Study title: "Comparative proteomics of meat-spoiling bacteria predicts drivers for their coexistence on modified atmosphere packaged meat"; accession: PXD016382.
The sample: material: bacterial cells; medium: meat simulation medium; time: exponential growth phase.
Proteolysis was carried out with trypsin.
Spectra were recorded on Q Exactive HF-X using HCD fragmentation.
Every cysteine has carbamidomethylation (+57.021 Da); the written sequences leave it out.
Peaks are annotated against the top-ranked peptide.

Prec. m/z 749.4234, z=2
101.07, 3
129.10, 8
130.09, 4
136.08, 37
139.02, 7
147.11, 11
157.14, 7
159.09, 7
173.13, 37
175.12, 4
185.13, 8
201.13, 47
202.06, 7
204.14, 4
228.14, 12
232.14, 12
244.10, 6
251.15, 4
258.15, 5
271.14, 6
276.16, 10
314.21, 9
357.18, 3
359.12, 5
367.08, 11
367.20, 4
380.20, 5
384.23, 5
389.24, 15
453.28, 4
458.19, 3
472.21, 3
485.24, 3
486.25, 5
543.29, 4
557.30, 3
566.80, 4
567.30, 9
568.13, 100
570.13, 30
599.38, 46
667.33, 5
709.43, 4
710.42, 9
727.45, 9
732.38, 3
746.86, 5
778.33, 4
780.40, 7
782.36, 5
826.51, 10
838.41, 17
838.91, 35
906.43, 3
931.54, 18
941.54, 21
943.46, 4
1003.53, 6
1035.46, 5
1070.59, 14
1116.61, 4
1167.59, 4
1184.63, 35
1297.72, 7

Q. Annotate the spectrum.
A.
147.11 → y1+
276.16 → y2+
389.24 → y3+
599.38 → y5+
727.45 → y6+
826.51 → y7+
941.54 → y8+
1070.59 → y9+
1184.63 → y10+
1297.72 → y11+
201.13 → b2+
314.21 → b3+
557.30 → b5+
129.10 → y1-H2O+
130.09 → y1-NH3+
258.15 → y2-H2O+
709.43 → y6-H2O+
710.42 → y6-NH3+
173.13 → a2+
359.12 → internal NED
458.19 → internal NEDV
472.21 → internal INED
101.07 → imm. Q

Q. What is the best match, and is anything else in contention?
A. SLINEDVQPILEK
Confidence in the match: 99%

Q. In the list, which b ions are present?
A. b2, b3 and b5.

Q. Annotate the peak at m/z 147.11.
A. The peak at m/z 147.11 is y1+: the last residue (K), charge 1+.

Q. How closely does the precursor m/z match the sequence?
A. theoretical_mz=749.4116; error=+15.8 ppm.

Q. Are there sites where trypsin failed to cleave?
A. It has none.